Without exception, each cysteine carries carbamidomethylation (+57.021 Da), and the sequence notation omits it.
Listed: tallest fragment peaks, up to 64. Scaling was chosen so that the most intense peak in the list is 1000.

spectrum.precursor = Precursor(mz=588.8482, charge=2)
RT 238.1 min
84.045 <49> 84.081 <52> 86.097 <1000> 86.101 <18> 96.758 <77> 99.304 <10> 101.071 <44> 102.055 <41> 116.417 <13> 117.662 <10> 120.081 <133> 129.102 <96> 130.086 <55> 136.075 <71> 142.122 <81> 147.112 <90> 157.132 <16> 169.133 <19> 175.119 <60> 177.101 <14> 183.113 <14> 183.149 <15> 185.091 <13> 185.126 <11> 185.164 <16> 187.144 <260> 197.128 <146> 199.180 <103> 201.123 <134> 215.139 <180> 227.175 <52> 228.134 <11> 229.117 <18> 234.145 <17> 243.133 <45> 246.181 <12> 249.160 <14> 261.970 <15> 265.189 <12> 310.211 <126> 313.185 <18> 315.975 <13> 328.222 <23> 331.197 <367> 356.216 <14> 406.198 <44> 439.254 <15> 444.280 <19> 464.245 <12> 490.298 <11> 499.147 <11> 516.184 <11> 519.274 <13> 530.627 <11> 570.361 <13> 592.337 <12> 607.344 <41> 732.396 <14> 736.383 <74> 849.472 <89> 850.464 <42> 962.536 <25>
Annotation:
m/z 84.045: imm. E-H2O
m/z 84.081: imm. K-NH3
m/z 86.097: imm. L/I
m/z 102.055: imm. E
m/z 129.102: y1-H2O+
m/z 130.086: y1-NH3+
m/z 136.075: imm. Y
m/z 147.112: y1+
m/z 185.091: PS internal
m/z 187.144: a2+
m/z 197.128: b2-H2O+
m/z 199.180: IL-CO internal
m/z 215.139: b2+
m/z 227.175: IL internal
m/z 234.145: y2+
m/z 243.133: LE internal
m/z 310.211: b3-H2O+
m/z 313.185: y3-H2O+
m/z 328.222: b3+
m/z 331.197: y3+
m/z 356.216: ILE internal
m/z 406.198: LEY internal
m/z 444.280: y4+
m/z 607.344: y5+
m/z 736.383: y6+
m/z 849.472: y7+
Proposed sequence: ITILEYIPSK (prob. 99%)
PTMs: none
Monoisotopic mass: 1175.6802 Da
Explained intensity: 76%
Bonds covered: 8 of 9
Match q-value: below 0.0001
Protein: Splicing factor 3B subunit 3 (TRIADDRAFT_49802, B3RJF1)
Observed mass: 1175.682 Da
Residues the ladder does not order: I1-T2

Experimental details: The biological material was derived from Trichoplax sp. H2. Experimental condition: material: whole animals. Digested with trypsin. Instrument: Q Exactive; fragmentation: HCD.